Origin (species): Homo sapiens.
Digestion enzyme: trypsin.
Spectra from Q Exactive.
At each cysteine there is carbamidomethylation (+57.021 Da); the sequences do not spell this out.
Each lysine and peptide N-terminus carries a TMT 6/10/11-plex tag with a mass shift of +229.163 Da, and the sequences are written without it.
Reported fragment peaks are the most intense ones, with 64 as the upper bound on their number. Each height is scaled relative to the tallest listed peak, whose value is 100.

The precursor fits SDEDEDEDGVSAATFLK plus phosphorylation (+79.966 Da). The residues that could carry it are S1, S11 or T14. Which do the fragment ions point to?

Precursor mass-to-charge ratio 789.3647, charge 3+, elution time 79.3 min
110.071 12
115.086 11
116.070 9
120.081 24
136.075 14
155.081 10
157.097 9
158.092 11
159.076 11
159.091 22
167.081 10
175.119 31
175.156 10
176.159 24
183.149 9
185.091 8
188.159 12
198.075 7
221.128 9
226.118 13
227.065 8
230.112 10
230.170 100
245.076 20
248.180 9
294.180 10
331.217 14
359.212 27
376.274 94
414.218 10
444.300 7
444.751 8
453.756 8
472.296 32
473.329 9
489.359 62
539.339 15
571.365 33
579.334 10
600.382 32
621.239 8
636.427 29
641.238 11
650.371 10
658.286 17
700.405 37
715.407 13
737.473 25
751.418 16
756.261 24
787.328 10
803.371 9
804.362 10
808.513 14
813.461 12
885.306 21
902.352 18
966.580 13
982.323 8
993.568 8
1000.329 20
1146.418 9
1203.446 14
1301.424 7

The modification must be on S1, not on S11, to fit b4 at 756.261, b5 at 885.306 and b6 at 1000.329. Take y4 at 737.473, b4 at 756.261 and b5 at 885.306: this evidence fits S1 and not T14. The site of modification is S1; the peptide is S[+79.9663]DEDEDEDGVSAATFLK.

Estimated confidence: secure
Fragment matches: immonium F 120.081, int(SAA) 230.112, whole tag 230.170, y1 376.274, b2-H3PO4 414.218, y2 489.359, y3 636.427, b3 641.238, b4-H3PO4 658.286, y4 737.473, b4 756.261, b5-H3PO4 787.328, y5 808.513, b5 885.306, b6-H3PO4 902.352, y7 966.580, b6-H2O 982.323, b6 1000.329, b8-H3PO4 1146.418, b9-H3PO4 1203.446, b9 1301.424